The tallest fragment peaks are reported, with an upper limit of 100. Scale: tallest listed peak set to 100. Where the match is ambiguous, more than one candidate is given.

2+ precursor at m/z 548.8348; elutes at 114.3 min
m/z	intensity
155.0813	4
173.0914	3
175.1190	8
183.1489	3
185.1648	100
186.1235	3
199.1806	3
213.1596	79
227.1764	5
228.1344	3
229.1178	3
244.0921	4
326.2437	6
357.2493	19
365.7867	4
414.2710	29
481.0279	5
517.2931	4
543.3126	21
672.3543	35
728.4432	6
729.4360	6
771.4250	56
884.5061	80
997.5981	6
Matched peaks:
ion	m/z
y3	357.25
y4	414.27
y5	543.31
y6	672.35
y7	771.43
y8	884.51
y9	997.60
b2	213.16
b3	326.24
a2	185.16
int GP	155.08
int LL-CO	199.18
int LL	227.18
int VE	229.12
Sequence: VLLVEEGPLK, high, 99%
Modified residues: none | Molecular formula: C51H89N11O15 | Error: +1.0 ppm | Cleavages seen: 7 of 9 | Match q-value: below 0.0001 | Source protein: Probable oxidoreductase (PA0364, Q9I6D0) | Protein positions: 56-65 | Taxon: Pseudomonas aeruginosa | Measured neutral mass: 1095.655 Da | Stretches of unproven order: P8-K10

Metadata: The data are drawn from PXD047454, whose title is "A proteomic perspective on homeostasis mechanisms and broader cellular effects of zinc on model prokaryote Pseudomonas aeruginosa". The biological source of the sample is Pseudomonas aeruginosa PAO1. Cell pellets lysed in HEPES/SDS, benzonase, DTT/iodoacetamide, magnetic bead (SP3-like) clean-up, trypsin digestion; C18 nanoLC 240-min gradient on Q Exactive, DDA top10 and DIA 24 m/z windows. Conditions of this sample: material: cells; medium: M9 minimal medium; time: 16 h (mid-log phase). The protease here was trypsin. Recorded on Q Exactive.